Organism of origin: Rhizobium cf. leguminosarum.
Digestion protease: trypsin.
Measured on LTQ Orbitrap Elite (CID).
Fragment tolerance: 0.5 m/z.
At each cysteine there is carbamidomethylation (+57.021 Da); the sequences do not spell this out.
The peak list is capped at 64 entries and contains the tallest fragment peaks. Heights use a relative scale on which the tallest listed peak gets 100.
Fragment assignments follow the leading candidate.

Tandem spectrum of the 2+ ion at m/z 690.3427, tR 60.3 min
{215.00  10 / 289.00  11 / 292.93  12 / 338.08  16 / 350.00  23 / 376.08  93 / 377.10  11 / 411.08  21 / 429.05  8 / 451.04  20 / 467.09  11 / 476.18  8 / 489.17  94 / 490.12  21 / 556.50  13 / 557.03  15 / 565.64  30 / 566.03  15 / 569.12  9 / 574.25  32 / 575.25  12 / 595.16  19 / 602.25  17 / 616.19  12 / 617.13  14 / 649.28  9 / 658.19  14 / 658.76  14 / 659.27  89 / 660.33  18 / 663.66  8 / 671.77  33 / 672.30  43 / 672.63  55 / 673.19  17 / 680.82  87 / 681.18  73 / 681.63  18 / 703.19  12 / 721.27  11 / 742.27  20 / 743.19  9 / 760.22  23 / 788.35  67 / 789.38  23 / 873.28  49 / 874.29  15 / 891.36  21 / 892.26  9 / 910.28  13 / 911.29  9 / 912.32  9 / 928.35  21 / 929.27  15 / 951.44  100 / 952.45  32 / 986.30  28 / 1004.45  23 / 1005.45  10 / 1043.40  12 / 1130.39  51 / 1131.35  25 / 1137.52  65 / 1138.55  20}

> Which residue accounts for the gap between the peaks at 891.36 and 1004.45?
gap=113.09; residue=leucine or isoleucine (L/I); residue mass=113.08

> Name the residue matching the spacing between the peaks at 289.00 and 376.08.
The separation is 87.08, consistent with serine (S) at residue mass 87.03.

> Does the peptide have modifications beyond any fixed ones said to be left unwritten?
The answer is no.

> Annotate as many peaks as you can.
y2 at 289.00, y3 at 376.08, y4 at 489.17, y5 at 602.25, y6 at 659.27, y7 at 788.35, y8 at 951.44, y8^2+ at 476.18, y10 at 1137.52, b4 at 429.05, b6 at 721.27, b8 at 891.36, b9 at 1004.45, b4-18 at 411.08, b5-18 at 574.25, b6-18 at 703.19, b7-18 at 760.22, a2 at 215.00, precursor-18^2+ at 681.18, y3 isotope at 377.10, y4 isotope at 490.12, b5-18 isotope at 575.25, y6 isotope at 660.33, y7 isotope at 789.38, b8 isotope at 892.26, y8 isotope at 952.45, b9 isotope at 1005.45, y10 isotope at 1138.55

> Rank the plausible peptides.
EIGEYEGLLSNR, probability 0.99

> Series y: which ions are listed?
y2, y3, y4, y5, y6, y7, y8 and y10.

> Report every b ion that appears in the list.
b4, b6, b8 and b9.